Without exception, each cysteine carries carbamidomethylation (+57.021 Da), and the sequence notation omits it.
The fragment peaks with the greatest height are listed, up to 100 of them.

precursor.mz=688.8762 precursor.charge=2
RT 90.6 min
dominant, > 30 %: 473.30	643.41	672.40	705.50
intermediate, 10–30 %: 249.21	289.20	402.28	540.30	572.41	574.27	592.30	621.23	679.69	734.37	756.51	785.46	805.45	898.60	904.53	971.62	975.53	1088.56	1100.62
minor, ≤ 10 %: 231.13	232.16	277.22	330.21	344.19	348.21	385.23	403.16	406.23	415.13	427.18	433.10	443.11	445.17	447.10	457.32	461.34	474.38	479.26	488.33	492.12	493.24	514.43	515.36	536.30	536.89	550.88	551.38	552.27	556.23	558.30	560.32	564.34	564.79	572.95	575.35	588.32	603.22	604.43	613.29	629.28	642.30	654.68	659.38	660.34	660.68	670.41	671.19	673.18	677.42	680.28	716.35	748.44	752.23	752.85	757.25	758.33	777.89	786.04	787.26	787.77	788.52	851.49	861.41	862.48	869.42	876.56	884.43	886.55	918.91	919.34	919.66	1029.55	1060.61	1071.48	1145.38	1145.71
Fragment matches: 232.16 y2+; 249.21 a2+; 277.22 b2+; 289.20 y3+; 402.28 y4+; 403.16 y4+ 13C; 406.23 b3+; 473.30 y5+; 474.38 y5+ 13C; 493.24 b4+; 550.88 y11++; 572.41 y6+; 603.22 b5-H2O+; 621.23 b5+; 643.41 y7+; 679.69 precursor-H2O++; 716.35 b6-H2O+; 734.37 b6+; 756.51 y8+; 788.52 b7-NH3+; 805.45 b7+; 886.55 b8-H2O+; 904.53 b8+; 971.62 y10+; 975.53 b9+; 1088.56 b10+; 1100.62 y11+; 1145.71 b11+
Ranking:
* YLESQLAVALGGR (high)
Molecular formula: C61H101N17O19; Calculated mass: 1375.7460 Da; Protein: AAA+ ATPase domain-containing protein (AB1Y20_018915, A0AB34JR43); Protein positions: 518-530; Protein's organism: Prymnesium parvum; Neutral mass: 1375.738 Da; Residues whose order the peaks leave open: Y1-L2, G12-R13

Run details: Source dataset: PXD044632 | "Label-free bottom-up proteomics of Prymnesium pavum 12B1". Sample origin: Prymnesium parvum. Protease: trypsin. Fragmentation: CID; instrument: Orbitrap Fusion. MS2 resolution: low (0.5 m/z tolerance).